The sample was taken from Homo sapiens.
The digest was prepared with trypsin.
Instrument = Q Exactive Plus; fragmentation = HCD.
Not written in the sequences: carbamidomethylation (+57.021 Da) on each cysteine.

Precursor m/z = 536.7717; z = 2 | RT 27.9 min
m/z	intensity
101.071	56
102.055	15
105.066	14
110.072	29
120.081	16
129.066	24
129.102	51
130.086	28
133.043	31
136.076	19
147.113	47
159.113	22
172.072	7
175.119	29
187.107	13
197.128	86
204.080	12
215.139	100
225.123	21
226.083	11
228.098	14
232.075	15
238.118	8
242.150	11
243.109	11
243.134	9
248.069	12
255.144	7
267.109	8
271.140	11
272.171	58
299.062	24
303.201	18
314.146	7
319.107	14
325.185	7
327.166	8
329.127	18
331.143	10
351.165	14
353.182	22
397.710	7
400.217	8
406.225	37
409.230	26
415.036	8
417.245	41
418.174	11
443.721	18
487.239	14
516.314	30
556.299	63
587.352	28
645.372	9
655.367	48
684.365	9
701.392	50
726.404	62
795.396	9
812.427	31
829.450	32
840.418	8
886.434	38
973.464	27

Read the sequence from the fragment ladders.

Precursor m/z 536.7717, charge 2+, neutral mass 1071.529 Da.

y series, read from the C-terminus, starting from water plus a proton (19.018):
y1 175.119: +156.101 = R
y2 272.171: +97.052 = P
y3 409.230: +137.059 = H
y4 556.299: +147.069 = F
y5 655.367: +99.068 = V
y6 726.404: +71.037 = A
y7 886.434: +160.030 = C(+57.02)
y8 973.464: +87.030 = S
Beyond the last y ion, up to the whole peptide (MH+): 99.07 = V

b series read N-terminus first; origin at a proton (1.007):
b2 187.107: +186.100 = a gap consistent with S + V
b4 418.174: +231.067 = a gap consistent with A + C(+57.02)

The match is the peptide VSCAVFHPR. Its calculated mass is 1071.528 Da.

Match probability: 0.99
Peak assignments: H immonium at 110.072, F immonium at 120.081, C(cam) immonium at 133.043, a2 at 159.113, y1 at 175.119, b2 at 187.107, y2-17 at 255.144, y2 at 272.171, internal-SCA at 319.107, b3-18 at 329.127, internal-CAV at 331.143, y3 at 409.230, b4 at 418.174, y7^2 at 443.721, y8^2 at 487.239, y4 at 556.299, y5 at 655.367, y6 at 726.404, y7 at 886.434, y8 at 973.464